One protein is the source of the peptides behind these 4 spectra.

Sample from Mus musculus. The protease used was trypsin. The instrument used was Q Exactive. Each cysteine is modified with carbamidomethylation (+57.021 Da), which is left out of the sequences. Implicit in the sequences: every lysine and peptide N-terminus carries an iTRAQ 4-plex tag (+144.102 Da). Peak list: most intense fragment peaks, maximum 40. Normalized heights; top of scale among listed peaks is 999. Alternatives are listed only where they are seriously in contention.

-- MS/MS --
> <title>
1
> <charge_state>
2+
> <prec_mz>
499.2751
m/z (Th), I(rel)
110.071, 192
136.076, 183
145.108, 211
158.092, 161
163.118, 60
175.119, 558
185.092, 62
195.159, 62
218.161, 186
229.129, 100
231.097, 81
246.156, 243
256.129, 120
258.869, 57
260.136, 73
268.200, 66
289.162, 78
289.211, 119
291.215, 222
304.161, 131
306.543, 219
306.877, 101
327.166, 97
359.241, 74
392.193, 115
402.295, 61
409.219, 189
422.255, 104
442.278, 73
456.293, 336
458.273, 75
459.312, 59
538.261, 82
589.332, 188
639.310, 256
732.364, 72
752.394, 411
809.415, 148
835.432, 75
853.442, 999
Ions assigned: 175.119 = y1; 409.219 = y3; 538.261 = y4; 639.310 = y5; 246.156 = b1; 359.241 = b2; 589.332 = b4; 752.394 = b5; 158.092 = y1-NH3; 229.129 = y2-NH3; 392.193 = y3-NH3; 442.278 = b3-H2O; 218.161 = a1; 231.097 = int TE; 136.076 = immonium Y; 145.108 = tag ion
ID: TITEYAR
P(correct): 99%
Also possible: -

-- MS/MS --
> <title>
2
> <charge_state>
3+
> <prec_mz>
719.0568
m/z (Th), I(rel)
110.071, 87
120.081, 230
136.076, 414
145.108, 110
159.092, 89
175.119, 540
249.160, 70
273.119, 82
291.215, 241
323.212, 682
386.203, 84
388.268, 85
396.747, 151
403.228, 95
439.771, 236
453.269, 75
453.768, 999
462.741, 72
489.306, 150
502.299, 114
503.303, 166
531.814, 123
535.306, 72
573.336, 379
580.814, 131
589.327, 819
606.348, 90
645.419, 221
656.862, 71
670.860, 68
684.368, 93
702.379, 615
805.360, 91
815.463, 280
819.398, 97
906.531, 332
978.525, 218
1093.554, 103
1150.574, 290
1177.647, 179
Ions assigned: 175.119 = y1; 403.228 = y3; 502.299 = y4; 573.336 = y5; 702.379 = y6; 815.463 = y7; 978.525 = y8; 1093.554 = y9; 1150.574 = y10; 645.419 = b3; 323.212 = b3²⁺; 396.747 = b4²⁺; 906.531 = b5; 453.768 = b5²⁺; 503.303 = b6²⁺; 531.814 = b7²⁺; 1177.647 = b8; 589.327 = b8²⁺; 670.860 = b9²⁺; 273.119 = y2-NH3; 386.203 = y3-NH3; 684.368 = y6-H2O; 580.814 = b8-NH3²⁺; 120.081 = immonium F; 136.076 = immonium Y; 145.108 = tag ion
ID: LKDFNVGDYIEAVLDR
P(correct): 99%
Also possible: -

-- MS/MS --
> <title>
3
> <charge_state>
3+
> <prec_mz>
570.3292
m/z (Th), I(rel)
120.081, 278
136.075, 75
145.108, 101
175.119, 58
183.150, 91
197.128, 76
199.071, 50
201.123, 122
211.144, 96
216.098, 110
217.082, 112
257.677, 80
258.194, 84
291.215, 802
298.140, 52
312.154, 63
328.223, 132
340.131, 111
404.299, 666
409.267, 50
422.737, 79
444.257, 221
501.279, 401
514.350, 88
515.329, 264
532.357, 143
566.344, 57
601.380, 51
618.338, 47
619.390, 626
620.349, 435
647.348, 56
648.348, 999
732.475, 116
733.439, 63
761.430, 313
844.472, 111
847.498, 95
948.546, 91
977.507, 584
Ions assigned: 291.215 = y1; 404.299 = y2; 532.357 = y3; 619.390 = y4; 732.475 = y5; 847.498 = y6; 948.546 = y7; 258.194 = b1; 444.257 = b3; 501.279 = b4; 648.348 = b5; 761.430 = b6; 977.507 = b8; 514.350 = y3-H2O; 515.329 = y3-NH3; 601.380 = y4-H2O; 844.472 = b7-H2O; 620.349 = a5; 733.439 = a6; 199.071 = int TD-H2O; 201.123 = int LS; 216.098 = int SQ; 217.082 = int TD; 120.081 = immonium F; 145.108 = tag ion
ID: IGEGFLTDLSQLK
P(correct): 99%
Also possible: -

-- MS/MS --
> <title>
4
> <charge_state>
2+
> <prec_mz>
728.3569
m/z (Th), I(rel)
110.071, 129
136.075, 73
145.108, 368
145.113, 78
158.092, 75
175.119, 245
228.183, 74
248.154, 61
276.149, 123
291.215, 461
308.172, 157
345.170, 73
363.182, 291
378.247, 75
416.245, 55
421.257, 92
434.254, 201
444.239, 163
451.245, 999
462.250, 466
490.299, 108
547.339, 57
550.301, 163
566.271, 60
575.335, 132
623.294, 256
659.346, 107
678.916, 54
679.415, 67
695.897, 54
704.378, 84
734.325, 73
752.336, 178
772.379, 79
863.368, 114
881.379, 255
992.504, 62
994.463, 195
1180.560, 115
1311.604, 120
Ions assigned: 291.215 = y1; 451.245 = y2; 566.271 = y3; 623.294 = y4; 752.336 = y5; 881.379 = y6; 994.463 = y7; 1180.560 = y9; 276.149 = b1; 363.182 = b2; 462.250 = b3; 575.335 = b4; 704.378 = b5; 734.325 = y5-H2O; 863.368 = y6-H2O; 345.170 = b2-H2O; 444.239 = b3-H2O; 248.154 = a1; 434.254 = a3; 547.339 = a4; 145.108 = tag ion
ID: MSVIEEGDCK
P(correct): 99%
Also possible: -

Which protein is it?
Glycogen phosphorylase, brain form (Pygb, Q8CI94).

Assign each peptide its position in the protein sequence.
LKDFNVGDYIEAVLDR (255-270), MSVIEEGDCK (429-438), IGEGFLTDLSQLK (508-520), TITEYAR (817-823).

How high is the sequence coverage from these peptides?
46 of 843 amino acid residues (5%).